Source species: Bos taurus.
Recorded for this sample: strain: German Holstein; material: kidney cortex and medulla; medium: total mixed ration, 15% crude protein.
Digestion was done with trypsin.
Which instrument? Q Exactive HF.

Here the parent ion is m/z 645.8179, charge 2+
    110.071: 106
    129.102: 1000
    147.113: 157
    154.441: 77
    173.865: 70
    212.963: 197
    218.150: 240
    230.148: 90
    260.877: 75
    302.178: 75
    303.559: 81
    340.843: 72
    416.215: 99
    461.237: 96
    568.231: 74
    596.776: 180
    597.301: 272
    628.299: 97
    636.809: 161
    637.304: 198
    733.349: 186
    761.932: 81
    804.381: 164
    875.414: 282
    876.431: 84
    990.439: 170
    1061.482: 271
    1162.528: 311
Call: KTADAASGQNEAK (99%)
Chemical formula: C51H87N17O22
Bond coverage: 9 of 12
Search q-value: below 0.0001
Source protein: Coronin (CORO1C, A0AAA9SY31)
Location: 467-479
Observed mass: 1289.621 Da
Residues whose order the peaks leave open: S7-Q9, N10-E11
Peak assignments: y1-H2O (129.10); y1 (147.11); y2 (218.15); b2 (230.15); b4 (416.22); y4 (461.24); b7-NH3 (628.30); precursor-H2O++ (636.81); precursor-NH3++ (637.30); y7 (733.35); y8 (804.38); y9 (875.41); y10 (990.44); y11 (1061.48); y12 (1162.53)